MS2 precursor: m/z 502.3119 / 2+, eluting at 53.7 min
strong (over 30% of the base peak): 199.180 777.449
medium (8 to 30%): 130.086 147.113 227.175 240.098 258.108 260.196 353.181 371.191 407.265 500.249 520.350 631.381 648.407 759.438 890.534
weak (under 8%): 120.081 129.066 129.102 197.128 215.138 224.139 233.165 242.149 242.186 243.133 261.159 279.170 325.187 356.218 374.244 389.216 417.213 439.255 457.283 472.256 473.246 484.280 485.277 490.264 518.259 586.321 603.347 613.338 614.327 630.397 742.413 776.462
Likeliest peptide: LLQ(deam)QLFLK - very high
Modifications: deamidation on Q3
Formula: C49H82N10O12
Precursor error: -2.1 ppm
Backbone bonds with an ion: 7 of 7
Protein match: BRCA2 and CDKN1A-interacting protein (BCCIP, Q9P287)
Organism: Homo sapiens
Neutral mass: 1002.609 Da
Order taken from the database: none
Marked peaks: {"imm(F)": 120.081, "y1-H2O": 129.102, "y1-NH3": 130.086, "y1": 147.113, "a2": 199.180, "LQ(deam)-CO internal": 215.138, "b2": 227.175, "LF-CO internal": 233.165, "QL internal": 242.149, "y2-H2O": 242.186, "LQ(deam) internal": 243.133, "Q(deam)Q internal": 258.108, "y2": 260.196, "LF internal": 261.159, "b3": 356.218, "LQ(deam)Q internal": 371.191, "LFL internal": 374.244, "QLF internal": 389.216, "y3": 407.265, "b4": 484.280, "Q(deam)QLF internal": 518.259, "y4": 520.350, "y5-NH3": 631.381, "y5": 648.407, "y6": 777.449, "y7": 890.534}

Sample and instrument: Sample: Homo sapiens. Protease used: trypsin. Acquired with HCD fragmentation.